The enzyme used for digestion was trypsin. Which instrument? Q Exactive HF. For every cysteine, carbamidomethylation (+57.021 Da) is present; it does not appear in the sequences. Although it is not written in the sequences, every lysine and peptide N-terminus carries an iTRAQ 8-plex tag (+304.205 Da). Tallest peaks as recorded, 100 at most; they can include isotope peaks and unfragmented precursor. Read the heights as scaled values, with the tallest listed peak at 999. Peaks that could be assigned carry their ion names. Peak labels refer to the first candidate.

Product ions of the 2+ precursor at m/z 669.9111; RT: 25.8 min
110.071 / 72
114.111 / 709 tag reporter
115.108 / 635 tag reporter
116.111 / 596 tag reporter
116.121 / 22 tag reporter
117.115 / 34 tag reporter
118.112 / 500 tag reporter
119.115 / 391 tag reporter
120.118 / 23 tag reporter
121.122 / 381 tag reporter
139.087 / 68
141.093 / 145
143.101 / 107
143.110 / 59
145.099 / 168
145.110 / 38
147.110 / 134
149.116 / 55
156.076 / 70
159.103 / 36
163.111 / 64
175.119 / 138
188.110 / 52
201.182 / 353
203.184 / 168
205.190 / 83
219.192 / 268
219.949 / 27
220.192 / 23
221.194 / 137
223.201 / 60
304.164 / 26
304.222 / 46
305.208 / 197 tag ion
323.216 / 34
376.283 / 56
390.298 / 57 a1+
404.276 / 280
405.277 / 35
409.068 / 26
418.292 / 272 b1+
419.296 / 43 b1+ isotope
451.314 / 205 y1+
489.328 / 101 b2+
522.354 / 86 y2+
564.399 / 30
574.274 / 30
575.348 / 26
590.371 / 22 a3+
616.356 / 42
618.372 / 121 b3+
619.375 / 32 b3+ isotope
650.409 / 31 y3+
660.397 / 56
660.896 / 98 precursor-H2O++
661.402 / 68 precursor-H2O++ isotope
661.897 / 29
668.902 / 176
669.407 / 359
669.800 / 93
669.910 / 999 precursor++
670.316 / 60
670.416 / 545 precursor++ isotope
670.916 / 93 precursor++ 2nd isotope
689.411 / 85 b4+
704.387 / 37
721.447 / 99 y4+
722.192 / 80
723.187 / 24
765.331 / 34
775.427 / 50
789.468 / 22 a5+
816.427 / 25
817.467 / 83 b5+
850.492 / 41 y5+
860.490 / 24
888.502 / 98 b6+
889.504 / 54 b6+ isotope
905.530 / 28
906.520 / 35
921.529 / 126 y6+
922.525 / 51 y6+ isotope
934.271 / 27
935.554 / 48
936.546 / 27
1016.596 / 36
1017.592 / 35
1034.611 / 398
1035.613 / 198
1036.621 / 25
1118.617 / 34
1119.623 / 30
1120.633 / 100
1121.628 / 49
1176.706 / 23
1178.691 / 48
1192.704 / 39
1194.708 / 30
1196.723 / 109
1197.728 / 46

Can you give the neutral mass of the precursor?
Take the m/z, subtract 1.00728, multiply what remains by 2, and you get 1337.808 Da.

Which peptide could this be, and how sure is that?
* LAEAQAK	98%

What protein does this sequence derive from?
Superoxide dismutase (A0A6M3G9R9), residues 67 to 73; it is shared, with other genes numbering 3.

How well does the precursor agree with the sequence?
That is an error of -3.9 ppm, since the calculated m/z is 669.9137.

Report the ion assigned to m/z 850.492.
m/z 850.492 is identified as y5+, representing the last 5 residues (EAQAK), charge 1+.